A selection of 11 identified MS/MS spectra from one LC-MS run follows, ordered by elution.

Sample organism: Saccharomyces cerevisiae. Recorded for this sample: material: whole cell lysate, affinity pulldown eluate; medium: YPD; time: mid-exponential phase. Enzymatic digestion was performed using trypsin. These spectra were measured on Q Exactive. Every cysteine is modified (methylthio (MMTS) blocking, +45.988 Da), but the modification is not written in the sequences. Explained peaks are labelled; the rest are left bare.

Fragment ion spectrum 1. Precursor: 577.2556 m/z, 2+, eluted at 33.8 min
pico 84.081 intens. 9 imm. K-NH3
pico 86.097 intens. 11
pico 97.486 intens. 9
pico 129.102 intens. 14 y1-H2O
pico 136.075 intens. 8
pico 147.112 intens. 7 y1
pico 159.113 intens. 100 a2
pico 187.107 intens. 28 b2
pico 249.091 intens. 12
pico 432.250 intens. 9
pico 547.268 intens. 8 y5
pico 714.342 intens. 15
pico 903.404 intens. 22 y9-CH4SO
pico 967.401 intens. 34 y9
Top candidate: SVDSAM[+15.9949]DAVDK - 90%
Monoisotopic mass: 1152.4969 Da
Protein match: Elongation factor 1-gamma 1 (CAM1, P29547)

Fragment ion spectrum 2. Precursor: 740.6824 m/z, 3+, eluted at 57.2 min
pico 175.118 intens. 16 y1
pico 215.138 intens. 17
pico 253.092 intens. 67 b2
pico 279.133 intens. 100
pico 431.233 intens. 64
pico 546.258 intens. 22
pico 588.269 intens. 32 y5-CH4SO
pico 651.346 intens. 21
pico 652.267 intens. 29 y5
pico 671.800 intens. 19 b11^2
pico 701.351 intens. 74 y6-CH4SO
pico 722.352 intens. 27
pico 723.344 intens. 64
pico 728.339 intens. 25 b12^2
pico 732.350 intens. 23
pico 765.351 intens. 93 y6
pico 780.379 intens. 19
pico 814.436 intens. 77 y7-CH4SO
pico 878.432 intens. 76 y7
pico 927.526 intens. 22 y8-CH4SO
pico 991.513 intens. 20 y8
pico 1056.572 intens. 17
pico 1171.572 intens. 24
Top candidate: HDM[+15.9949]KEAEKDEILLM[+15.9949]ENSR - 90%
Monoisotopic mass: 2219.0198 Da
Protein match: Ribonucleoside-diphosphate reductase small chain 2 (RNR4, P49723)

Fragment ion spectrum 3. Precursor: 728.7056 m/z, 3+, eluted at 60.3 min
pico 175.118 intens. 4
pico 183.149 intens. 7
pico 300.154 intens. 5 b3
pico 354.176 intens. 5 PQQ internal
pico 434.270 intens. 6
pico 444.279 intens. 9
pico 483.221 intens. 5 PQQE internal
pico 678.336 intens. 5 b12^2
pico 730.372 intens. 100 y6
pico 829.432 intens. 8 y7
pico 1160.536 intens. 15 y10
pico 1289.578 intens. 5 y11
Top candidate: [+42.0106]-SGIKKEPIESDEVPQQETK - 90%
Monoisotopic mass: 2183.0958 Da
Protein match: Inositol hexakisphosphate and diphosphoinositol-pentakisphosphate kinase (VIP1, Q06685)

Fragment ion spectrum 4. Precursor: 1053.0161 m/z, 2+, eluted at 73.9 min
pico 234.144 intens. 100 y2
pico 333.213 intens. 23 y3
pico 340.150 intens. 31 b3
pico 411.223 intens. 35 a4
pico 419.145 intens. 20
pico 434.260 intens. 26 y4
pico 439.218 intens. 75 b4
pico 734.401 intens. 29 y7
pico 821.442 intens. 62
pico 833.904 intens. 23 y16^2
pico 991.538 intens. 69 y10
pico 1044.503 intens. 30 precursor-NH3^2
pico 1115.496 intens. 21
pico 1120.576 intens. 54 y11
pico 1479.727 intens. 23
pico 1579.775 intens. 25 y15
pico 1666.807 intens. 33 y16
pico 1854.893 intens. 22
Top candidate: [-17.0265]-QEVVSTDDKEGLSATQTVSK - 99%
Monoisotopic mass: 2104.0172 Da
Protein match: Orotate phosphoribosyltransferase 1 (URA5, P13298)

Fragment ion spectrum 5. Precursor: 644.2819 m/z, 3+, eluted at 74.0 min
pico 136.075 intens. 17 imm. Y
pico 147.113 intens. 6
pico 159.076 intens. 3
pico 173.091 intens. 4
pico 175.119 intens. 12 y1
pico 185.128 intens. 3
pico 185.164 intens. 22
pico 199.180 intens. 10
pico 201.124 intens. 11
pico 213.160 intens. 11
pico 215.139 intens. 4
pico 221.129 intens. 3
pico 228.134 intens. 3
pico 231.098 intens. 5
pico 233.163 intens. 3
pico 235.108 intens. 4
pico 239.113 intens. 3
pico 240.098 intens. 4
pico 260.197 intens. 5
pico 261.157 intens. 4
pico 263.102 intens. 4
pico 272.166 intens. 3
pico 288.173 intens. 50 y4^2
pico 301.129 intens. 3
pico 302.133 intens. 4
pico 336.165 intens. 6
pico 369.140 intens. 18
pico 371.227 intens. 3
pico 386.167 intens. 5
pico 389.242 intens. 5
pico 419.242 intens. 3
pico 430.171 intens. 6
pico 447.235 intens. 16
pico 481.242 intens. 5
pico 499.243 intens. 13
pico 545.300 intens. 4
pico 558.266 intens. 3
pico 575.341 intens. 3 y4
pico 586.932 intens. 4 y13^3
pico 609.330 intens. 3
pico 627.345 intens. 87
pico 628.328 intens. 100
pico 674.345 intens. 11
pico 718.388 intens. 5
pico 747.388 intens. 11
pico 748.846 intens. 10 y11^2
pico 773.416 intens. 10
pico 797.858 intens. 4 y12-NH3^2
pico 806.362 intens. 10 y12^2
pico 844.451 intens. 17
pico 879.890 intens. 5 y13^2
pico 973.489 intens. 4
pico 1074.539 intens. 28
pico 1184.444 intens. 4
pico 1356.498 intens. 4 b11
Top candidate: GDFDEDENYRDFRPR - 90%
Monoisotopic mass: 1929.8242 Da
Protein match: Nuclear cap-binding protein complex subunit 1 (STO1, P34160)

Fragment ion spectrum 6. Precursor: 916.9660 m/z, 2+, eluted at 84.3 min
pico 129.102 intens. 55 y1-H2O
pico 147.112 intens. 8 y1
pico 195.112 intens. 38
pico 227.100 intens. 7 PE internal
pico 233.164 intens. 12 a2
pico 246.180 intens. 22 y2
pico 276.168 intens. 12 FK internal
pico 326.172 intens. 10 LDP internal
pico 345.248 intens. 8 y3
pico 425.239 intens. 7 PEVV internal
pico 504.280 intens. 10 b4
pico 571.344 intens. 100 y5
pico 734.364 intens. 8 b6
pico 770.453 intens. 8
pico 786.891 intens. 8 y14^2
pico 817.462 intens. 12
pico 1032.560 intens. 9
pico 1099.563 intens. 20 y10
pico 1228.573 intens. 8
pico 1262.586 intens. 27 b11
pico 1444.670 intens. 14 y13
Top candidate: IFKDTEGNELDPEVVK - 99%
Monoisotopic mass: 1831.9204 Da
Protein match: Dolichyl-phosphate-mannose--protein mannosyltransferase 1 (PMT1, P33775)

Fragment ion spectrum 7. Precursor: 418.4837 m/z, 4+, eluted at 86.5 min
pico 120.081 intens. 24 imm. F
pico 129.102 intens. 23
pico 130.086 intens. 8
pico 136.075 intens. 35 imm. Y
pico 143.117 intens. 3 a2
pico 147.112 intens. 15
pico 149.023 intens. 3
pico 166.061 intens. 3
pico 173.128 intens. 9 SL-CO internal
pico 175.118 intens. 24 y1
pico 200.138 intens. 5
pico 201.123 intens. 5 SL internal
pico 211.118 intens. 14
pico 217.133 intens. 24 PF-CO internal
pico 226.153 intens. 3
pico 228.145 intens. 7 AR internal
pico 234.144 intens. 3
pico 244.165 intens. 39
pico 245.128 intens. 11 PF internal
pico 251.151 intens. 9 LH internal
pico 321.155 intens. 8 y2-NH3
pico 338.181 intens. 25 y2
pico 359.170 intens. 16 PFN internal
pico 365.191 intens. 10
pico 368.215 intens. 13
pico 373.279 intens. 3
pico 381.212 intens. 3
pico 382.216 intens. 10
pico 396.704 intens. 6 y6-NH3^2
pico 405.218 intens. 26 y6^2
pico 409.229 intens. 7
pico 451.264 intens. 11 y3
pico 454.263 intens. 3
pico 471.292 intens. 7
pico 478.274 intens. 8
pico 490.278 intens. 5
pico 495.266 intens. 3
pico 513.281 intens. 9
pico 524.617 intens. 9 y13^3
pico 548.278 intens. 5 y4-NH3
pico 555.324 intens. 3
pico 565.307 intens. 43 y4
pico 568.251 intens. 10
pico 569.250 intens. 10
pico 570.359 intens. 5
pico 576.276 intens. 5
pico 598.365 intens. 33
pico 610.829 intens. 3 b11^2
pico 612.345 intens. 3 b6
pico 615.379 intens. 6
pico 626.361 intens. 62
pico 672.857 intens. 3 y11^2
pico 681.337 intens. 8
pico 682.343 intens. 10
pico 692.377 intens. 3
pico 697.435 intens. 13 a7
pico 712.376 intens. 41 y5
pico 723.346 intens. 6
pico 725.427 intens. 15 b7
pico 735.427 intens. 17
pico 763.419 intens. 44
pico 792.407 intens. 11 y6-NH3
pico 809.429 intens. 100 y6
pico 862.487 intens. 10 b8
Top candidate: VARPTSLHPFNIYR - 99%
Monoisotopic mass: 1669.9053 Da
Protein match: Anthranilate synthase component 1 (TRP2, P00899)

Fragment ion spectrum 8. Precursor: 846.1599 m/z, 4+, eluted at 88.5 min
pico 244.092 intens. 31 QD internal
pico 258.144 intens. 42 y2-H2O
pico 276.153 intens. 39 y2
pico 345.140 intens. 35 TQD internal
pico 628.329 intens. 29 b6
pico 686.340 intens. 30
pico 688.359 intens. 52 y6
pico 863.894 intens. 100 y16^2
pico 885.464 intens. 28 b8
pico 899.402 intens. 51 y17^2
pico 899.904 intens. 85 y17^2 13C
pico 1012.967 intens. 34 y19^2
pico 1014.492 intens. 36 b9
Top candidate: ALTQDVKEETLENIAHEGRGDNTGDQNAVEK - 90%
Monoisotopic mass: 3380.6080 Da
Protein match: tRNA(Thr) (cytosine(32)-N(3))-methyltransferase (ABP140, Q08641)

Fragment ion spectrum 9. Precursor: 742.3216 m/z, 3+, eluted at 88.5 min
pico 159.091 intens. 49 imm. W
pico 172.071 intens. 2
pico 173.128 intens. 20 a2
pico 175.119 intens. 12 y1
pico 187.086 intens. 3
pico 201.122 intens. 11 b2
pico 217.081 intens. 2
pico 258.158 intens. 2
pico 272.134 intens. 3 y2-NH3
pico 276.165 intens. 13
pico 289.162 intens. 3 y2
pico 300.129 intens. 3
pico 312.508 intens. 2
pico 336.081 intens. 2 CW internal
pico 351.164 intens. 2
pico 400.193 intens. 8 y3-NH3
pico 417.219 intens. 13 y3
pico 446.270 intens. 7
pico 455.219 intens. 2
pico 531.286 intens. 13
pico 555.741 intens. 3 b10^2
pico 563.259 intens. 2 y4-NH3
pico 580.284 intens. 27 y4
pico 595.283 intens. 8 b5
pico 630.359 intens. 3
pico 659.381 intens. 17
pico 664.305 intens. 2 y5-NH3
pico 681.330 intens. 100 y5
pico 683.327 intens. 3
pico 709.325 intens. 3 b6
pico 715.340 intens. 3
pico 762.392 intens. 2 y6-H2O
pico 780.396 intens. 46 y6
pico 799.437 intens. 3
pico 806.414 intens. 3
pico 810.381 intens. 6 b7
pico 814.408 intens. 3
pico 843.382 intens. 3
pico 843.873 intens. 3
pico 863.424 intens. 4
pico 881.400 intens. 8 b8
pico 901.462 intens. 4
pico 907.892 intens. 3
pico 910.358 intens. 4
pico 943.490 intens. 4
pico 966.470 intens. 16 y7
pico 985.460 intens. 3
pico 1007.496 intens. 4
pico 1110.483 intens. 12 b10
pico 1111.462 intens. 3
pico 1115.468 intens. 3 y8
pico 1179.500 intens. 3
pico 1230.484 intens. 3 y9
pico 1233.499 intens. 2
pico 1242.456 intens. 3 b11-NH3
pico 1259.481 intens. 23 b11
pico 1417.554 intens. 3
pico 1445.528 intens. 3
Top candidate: TVQEHNTANDCWVTYQNR - 99%
Monoisotopic mass: 2223.9426 Da
Protein match: Ceramide very long chain fatty acid hydroxylase SCS7 (SCS7, Q03529)

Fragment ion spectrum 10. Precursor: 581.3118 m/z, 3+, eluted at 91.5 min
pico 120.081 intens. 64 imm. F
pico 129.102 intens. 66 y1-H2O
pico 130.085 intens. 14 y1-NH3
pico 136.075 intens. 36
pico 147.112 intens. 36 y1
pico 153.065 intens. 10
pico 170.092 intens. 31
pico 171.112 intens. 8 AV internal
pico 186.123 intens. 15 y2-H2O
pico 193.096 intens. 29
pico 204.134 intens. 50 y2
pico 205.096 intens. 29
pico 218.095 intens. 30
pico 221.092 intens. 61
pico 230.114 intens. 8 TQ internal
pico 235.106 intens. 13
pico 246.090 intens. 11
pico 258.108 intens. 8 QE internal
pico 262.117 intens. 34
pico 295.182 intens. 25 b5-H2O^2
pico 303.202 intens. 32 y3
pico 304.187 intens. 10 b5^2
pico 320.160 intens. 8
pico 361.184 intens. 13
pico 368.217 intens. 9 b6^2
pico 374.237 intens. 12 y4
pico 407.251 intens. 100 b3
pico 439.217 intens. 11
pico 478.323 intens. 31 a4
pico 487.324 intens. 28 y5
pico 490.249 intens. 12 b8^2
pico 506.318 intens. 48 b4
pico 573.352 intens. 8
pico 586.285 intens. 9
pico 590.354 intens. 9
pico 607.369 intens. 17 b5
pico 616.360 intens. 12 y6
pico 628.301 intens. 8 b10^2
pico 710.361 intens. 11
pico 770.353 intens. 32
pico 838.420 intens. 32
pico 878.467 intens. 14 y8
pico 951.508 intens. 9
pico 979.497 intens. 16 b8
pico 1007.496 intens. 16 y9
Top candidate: RIHVTQEDFELAVGK - 99%
Monoisotopic mass: 1740.9159 Da
Protein match: 26S proteasome regulatory subunit 8 homolog (RPT6, Q01939)

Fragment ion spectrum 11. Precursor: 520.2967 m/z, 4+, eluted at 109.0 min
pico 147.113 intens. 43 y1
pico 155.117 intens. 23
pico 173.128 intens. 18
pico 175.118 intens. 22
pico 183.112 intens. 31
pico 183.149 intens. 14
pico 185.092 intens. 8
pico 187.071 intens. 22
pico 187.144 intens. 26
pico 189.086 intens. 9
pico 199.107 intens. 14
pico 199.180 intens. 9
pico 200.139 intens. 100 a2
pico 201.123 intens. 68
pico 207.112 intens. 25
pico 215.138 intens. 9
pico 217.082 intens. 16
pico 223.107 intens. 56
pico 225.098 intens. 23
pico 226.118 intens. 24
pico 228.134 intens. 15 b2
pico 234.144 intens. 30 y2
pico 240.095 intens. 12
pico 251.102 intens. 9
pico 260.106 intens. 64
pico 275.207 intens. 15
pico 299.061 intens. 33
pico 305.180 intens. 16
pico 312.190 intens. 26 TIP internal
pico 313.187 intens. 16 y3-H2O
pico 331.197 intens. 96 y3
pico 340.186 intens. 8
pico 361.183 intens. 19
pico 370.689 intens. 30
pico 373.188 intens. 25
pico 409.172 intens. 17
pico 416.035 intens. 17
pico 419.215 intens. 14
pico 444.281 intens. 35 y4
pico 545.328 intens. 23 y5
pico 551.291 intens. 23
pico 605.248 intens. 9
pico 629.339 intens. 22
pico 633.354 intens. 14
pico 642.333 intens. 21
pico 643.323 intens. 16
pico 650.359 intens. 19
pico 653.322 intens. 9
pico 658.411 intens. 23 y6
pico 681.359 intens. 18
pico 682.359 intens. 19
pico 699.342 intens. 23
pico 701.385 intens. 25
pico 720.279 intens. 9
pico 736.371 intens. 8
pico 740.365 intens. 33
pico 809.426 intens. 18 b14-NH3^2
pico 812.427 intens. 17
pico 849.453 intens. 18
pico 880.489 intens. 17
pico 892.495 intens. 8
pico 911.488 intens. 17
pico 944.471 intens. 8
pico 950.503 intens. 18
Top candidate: NITDLHRDVIDKLTIPSK - 90%
Monoisotopic mass: 2077.1532 Da
Protein match: Isoleucine--tRNA ligase, cytoplasmic (ILS1, P09436)